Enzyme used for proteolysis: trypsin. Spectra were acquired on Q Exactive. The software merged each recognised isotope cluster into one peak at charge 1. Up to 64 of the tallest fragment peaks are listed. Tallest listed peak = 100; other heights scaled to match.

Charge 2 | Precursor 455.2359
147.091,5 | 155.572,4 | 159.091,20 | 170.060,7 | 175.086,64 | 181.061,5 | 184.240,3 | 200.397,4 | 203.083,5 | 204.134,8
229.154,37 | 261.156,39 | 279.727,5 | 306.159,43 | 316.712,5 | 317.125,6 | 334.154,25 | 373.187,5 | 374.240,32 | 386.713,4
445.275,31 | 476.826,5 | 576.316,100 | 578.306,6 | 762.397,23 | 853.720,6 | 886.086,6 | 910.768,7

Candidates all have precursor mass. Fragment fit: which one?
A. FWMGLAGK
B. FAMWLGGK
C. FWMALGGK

C, namely FWMALGGK. Ion matches (b and y): 5 for A, 4 for B and 7 for C.

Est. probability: 99%
Peak identities:
mz,ion
576.316,y6
306.159,a2
261.156,y3
374.240,y4
445.275,y5
334.154,b2
762.397,y7
159.091,imm. W
204.134,y2
373.187,y7-NH3^2+
203.083,int MA